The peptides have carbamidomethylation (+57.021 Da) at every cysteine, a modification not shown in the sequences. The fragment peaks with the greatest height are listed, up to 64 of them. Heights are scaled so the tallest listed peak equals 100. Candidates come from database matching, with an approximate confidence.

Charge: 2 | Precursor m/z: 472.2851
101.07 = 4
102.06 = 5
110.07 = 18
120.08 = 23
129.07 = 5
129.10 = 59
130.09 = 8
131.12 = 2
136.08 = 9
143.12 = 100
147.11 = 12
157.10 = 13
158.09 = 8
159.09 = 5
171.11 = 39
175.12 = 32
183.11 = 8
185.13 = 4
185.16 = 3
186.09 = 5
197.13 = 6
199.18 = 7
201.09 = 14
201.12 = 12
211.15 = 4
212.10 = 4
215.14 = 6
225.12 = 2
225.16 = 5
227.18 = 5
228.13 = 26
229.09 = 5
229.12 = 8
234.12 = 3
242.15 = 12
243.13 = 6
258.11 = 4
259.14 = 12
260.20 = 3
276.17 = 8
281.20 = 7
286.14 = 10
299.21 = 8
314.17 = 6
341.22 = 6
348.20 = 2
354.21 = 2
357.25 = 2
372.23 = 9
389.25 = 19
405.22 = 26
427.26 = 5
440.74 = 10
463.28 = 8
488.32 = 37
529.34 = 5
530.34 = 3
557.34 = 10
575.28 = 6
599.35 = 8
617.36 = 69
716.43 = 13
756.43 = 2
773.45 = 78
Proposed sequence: GLGVEVLTR
Estimated probability: 0.90
Elemental formula: C41H74N12O13 | Precursor error: +6.2 ppm | Explained intensity: 68% | Bond coverage: 7 of 8 | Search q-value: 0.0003 | Stretches of unproven order: G1-L2
Peaks accounted for:
101.07 = 4 "none"
102.06 = 5 "imm E"
110.07 = 18 "none"
120.08 = 23 "none"
129.07 = 5 "none"
129.10 = 59 "GV-CO internal"
130.09 = 8 "none"
131.12 = 2 "none"
136.08 = 9 "none"
143.12 = 100 "a2+"
147.11 = 12 "none"
157.10 = 13 "GV internal"
158.09 = 8 "y1-NH3+"
159.09 = 5 "none"
171.11 = 39 "b2+"
175.12 = 32 "y1+"
183.11 = 8 "none"
185.13 = 4 "none"
185.16 = 3 "none"
186.09 = 5 "none"
197.13 = 6 "LT-H2O internal"
199.18 = 7 "none"
201.09 = 14 "none"
201.12 = 12 "VE-CO internal"
211.15 = 4 "none"
212.10 = 4 "none"
215.14 = 6 "LT internal"
225.12 = 2 "none"
225.16 = 5 "none"
227.18 = 5 "none"
228.13 = 26 "b3+"
229.09 = 5 "none"
229.12 = 8 "VE internal"
234.12 = 3 "none"
242.15 = 12 "none"
243.13 = 6 "none"
258.11 = 4 "none"
259.14 = 12 "y2-NH3+"
260.20 = 3 "none"
276.17 = 8 "y2+"
281.20 = 7 "none"
286.14 = 10 "GVE internal"
299.21 = 8 "none"
314.17 = 6 "none"
341.22 = 6 "none"
348.20 = 2 "none"
354.21 = 2 "none"
357.25 = 2 "none"
372.23 = 9 "y3-NH3+"
389.25 = 19 "y3+"
405.22 = 26 "none"
427.26 = 5 "none"
440.74 = 10 "none"
463.28 = 8 "parent-H2O++"
488.32 = 37 "y4+"
529.34 = 5 "none"
530.34 = 3 "none"
557.34 = 10 "none"
575.28 = 6 "none"
599.35 = 8 "y5-H2O+"
617.36 = 69 "y5+"
716.43 = 13 "y6+"
756.43 = 2 "y7-NH3+"
773.45 = 78 "y7+"

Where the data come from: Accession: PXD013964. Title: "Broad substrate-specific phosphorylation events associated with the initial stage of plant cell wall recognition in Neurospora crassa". The biological material was derived from Neurospora crassa. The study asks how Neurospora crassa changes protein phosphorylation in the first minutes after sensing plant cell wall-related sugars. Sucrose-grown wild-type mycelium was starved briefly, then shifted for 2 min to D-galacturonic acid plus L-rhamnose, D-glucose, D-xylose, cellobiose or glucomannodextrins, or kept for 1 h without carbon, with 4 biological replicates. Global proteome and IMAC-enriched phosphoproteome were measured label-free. The sample: strain: FGSC 2489; genotype: wild type; medium: Vogel's salts, pre-grown on 2% sucrose; treatment: cellobiose; dose: 0.5%; time: 2 minute. Proteolysis was carried out with trypsin. Instrument: Q Exactive.